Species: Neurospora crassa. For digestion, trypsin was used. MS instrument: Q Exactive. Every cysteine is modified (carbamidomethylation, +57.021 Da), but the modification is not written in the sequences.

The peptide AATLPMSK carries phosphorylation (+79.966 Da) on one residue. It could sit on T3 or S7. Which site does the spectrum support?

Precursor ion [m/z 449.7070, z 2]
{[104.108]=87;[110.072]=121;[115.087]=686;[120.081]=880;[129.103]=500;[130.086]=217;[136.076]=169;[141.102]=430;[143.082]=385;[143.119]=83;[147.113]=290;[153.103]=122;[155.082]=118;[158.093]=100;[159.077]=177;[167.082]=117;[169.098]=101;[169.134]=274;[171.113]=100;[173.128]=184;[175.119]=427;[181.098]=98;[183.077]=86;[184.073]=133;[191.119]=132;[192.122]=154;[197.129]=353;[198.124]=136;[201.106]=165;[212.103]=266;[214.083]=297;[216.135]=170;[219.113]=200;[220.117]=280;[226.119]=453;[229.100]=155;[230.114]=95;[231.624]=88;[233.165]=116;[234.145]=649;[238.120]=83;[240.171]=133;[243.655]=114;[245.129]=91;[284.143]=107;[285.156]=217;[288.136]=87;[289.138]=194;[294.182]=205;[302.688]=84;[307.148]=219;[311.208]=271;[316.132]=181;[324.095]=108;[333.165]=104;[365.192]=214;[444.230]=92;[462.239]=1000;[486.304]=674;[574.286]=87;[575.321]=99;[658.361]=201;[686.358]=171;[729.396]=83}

Fits T3, not S7: y(2) at 234.145, y(3) at 365.192 and y(4) at 462.239. The modification sits at T3, so the peptide is AAT[Phospho]LPMSK.

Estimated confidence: near certain
Peak assignments:
147.113 → y(1)
234.145 → y(2)
365.192 → y(3)
462.239 → y(4)
231.624 → y(4)^2
575.321 → y(5)
143.082 → b(2)
324.095 → b(3)
129.103 → y(1)-18
130.086 → y(1)-17
216.135 → y(2)-18
444.230 → y(4)-18
658.361 → y(6)-98
729.396 → y(7)-98
226.119 → b(3)-98
115.087 → a(2)
316.132 → int. PMS